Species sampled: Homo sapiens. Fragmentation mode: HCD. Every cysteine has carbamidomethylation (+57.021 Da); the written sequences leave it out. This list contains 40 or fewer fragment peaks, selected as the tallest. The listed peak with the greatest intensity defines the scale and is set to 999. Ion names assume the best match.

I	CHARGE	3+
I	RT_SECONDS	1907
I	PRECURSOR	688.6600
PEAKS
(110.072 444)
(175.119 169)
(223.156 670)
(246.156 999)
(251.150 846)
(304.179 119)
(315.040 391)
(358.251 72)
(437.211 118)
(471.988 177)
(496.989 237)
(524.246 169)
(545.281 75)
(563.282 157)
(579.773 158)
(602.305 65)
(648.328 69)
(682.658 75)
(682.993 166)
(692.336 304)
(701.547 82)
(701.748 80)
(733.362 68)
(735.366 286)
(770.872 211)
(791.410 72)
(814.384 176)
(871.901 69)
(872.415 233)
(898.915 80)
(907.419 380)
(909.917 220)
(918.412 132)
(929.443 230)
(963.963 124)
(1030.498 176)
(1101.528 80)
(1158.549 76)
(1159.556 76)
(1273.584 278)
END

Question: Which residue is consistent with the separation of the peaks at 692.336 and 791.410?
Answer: Observed 99.074, residue mass 99.068, matched to valine (V).

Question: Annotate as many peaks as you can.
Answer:
mz,ion
110.07,Imm-H
175.12,y1+
223.16,a2+
246.16,y2+
251.15,b2+
304.18,b3-H2O+
437.21,b4+
524.25,b5+
579.77,y12++
648.33,y6+
682.66,p-H2O+++
682.99,p-NH3+++
692.34,b7+
735.37,y7+
770.87,y16++
791.41,b8+
814.38,y17++
871.90,y18++
872.42,y8+
907.42,y19++
909.92,b19++
929.44,y9+
963.96,y20++
1030.50,y10+
1101.53,y11+
1158.55,y12+
1159.56,y12+ iso1
1273.58,y13+

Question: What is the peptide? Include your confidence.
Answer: HLADSPAVN(deam)GATGHSSSLDAR - confident, 99%

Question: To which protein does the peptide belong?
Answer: Bcl-2-like protein 1 (BCL2L1, Q07817), residues 58 to 78.

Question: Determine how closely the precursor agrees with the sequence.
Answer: Calc. m/z 688.6629, error -4.2 ppm.

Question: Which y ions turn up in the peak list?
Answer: y1, y2, y6, y7, y8, y9, y10, y11, y12, y13, y16, y17, y18, y19 and y20.

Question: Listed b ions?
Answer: b2, b4, b5, b7, b8 and b19.